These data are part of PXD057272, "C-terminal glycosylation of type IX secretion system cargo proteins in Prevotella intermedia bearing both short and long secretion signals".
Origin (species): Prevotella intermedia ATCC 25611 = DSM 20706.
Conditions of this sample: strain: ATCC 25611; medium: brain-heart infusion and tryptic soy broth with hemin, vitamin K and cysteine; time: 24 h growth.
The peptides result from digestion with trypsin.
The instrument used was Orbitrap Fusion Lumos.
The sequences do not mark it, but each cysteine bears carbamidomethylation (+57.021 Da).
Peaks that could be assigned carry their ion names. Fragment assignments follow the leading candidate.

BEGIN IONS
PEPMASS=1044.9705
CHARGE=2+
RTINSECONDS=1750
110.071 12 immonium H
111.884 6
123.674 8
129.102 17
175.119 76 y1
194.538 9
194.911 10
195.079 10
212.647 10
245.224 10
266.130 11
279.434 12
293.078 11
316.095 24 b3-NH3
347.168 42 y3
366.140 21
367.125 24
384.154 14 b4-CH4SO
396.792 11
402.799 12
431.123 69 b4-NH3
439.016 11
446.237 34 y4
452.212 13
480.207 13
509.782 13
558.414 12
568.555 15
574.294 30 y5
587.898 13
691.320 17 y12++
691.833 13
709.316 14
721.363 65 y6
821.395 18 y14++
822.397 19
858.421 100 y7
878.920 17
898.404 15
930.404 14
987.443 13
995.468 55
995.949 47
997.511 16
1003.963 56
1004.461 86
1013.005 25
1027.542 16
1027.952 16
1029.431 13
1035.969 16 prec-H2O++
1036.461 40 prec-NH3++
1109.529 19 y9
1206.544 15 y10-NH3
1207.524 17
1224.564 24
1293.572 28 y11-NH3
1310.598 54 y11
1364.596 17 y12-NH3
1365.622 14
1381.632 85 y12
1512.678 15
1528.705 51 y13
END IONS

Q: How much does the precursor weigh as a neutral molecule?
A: That works out to 2087.926 Da: (m/z − 1.00728) × 2.

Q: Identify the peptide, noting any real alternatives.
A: QGM(ox)DLFASNNHHFQVGDR, high

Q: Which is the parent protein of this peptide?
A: Transporter (CTM62_03300, A0A2D3L5V1), residues 338 to 355; the same sequence is also encoded elsewhere (other genes: 10).

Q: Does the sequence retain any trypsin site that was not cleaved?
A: Zero.

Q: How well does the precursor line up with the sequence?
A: Calculated m/z: 1044.9689; error: +1.6 ppm.